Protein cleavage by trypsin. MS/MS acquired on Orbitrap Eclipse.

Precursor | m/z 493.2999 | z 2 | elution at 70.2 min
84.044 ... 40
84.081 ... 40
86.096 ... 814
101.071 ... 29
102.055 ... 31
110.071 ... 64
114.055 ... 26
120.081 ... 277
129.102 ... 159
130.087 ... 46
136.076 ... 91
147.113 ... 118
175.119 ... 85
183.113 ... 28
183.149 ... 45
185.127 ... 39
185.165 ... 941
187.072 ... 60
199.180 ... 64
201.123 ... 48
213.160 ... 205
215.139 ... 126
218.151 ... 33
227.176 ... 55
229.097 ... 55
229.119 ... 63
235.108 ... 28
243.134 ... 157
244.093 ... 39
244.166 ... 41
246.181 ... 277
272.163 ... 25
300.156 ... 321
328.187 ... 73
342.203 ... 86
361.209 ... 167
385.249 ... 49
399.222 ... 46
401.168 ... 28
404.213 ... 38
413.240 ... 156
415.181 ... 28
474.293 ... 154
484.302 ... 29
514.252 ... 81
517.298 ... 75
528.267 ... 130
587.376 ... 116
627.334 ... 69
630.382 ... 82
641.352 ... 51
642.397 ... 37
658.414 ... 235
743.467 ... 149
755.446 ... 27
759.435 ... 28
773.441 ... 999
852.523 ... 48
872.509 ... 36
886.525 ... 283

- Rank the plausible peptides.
  - VLDALIDVK 0.99

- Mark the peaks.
  773.441 = y7, 185.165 = a2, 86.096 = immonium L/I, 300.156 = int LDA, 886.525 = y8, 246.181 = y2, 658.414 = y6, 213.160 = b2, 361.209 = y3, 129.102 = y1-H2O, 413.240 = int LDAL, 474.293 = y4, 147.113 = y1, 587.376 = y5, 342.203 = int LID, 328.187 = b3, 199.180 = int LI-CO, 229.119 = int LD, 187.072 = int DA, 227.176 = int LI, 201.123 = int LD-CO, 130.087 = y1-NH3, 399.222 = b4, 84.081 = immonium K-NH3, 185.127 = int AL
Likely co-fragmented peptide: LELLLADAK, charge 2, m/z 493.30; its peaks: 218.151 = y2, 243.134 = b2, 404.213 = y4, 517.298 = y5, 630.382 = y6, 743.467 = y7, 872.509 = y8